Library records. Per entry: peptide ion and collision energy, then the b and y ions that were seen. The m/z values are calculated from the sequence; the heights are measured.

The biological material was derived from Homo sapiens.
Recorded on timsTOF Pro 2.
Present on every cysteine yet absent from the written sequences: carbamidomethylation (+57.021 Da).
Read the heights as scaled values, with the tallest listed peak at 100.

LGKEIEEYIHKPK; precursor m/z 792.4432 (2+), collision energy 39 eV
(244.166 m/z, 100) (y(2))
(299.208 m/z, 33) (b(3))
(372.261 m/z, 79) (y(3))
(428.250 m/z, 49) (b(4))
(509.319 m/z, 76) (y(4))
(541.334 m/z, 89) (b(5))
(622.404 m/z, 62) (y(5))
(670.377 m/z, 44) (b(6))
(799.420 m/z, 50) (b(7))
(914.509 m/z, 47) (y(7))
(962.483 m/z, 82) (b(8))
(1043.552 m/z, 34) (y(8))
(1075.567 m/z, 54) (b(9))
(1156.636 m/z, 78) (y(9))
(1212.626 m/z, 55) (b(10))
(1285.679 m/z, 96) (y(10))
(1340.721 m/z, 38) (b(11))
(1470.795 m/z, 39) (y(12))

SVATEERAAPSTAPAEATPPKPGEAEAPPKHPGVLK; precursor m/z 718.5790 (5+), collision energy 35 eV
(258.145 m/z, 42) (b(3))
(387.193 m/z, 18) (b(7)^2+)
(416.287 m/z, 39) (y(4))
(438.277 m/z, 49) (y(8)^2+)
(486.803 m/z, 45) (y(9)^2+)
(513.340 m/z, 32) (y(5))
(522.322 m/z, 71) (y(10)^2+)
(650.398 m/z, 27) (y(6))
(686.883 m/z, 57) (y(13)^2+)
(720.360 m/z, 31) (b(15)^2+)
(875.546 m/z, 17) (y(8))
(876.494 m/z, 12) (y(17)^2+)
(915.453 m/z, 30) (b(9))
(925.020 m/z, 100) (y(18)^2+)
(972.599 m/z, 52) (y(9))
(975.544 m/z, 57) (y(19)^2+)
(1011.063 m/z, 52) (y(20)^2+)
(1075.584 m/z, 43) (y(21)^2+)
(1111.102 m/z, 49) (y(22)^2+)
(1159.629 m/z, 43) (y(23)^2+)
(1271.623 m/z, 29) (b(13))
(1273.622 m/z, 22) (b(26)^2+)
(1337.714 m/z, 30) (y(27)^2+)

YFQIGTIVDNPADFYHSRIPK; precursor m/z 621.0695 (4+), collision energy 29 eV
(244.166 m/z, 25) (y(2))
(311.139 m/z, 22) (b(2))
(357.250 m/z, 37) (y(3))
(369.224 m/z, 31) (y(6)^2+)
(439.198 m/z, 43) (b(3))
(524.290 m/z, 25) (y(8)^2+)
(552.282 m/z, 21) (b(4))
(581.804 m/z, 40) (y(9)^2+)
(600.383 m/z, 39) (y(5))
(609.303 m/z, 23) (b(5))
(617.322 m/z, 38) (y(10)^2+)
(665.849 m/z, 100) (y(11)^2+)
(710.351 m/z, 37) (b(6))
(722.870 m/z, 26) (y(12)^2+)
(737.442 m/z, 28) (y(6))
(780.384 m/z, 75) (y(13)^2+)
(823.435 m/z, 31) (b(7))
(829.918 m/z, 51) (y(14)^2+)
(886.460 m/z, 18) (y(15)^2+)
(922.503 m/z, 20) (b(8))
(965.495 m/z, 14) (y(17)^2+)
(1037.530 m/z, 13) (b(9))
(1047.573 m/z, 23) (y(8))
(1162.600 m/z, 20) (y(9))

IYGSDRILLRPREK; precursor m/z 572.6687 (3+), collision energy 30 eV
(276.155 m/z, 100) (y(2))
(456.293 m/z, 50) (y(7)^2+)
(529.309 m/z, 35) (y(4))
(536.235 m/z, 58) (b(5))
(590.885 m/z, 87) (y(9)^2+)
(594.348 m/z, 24) (b(10)^2+)
(720.426 m/z, 79) (y(12)^2+)
(720.925 m/z, 96) (b(12)^2+)
(801.957 m/z, 77) (y(13)^2+)
(805.420 m/z, 64) (b(7))
(911.578 m/z, 49) (y(7))

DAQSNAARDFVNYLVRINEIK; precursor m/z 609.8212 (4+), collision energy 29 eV
(260.197 m/z, 61) (y(2))
(315.130 m/z, 57) (b(3))
(402.162 m/z, 63) (b(4))
(574.345 m/z, 56) (y(9)^2+)
(631.367 m/z, 57) (y(10)^2+)
(680.901 m/z, 100) (y(11)^2+)
(811.949 m/z, 74) (y(13)^2+)
(871.536 m/z, 39) (y(7))
(929.407 m/z, 29) (b(9))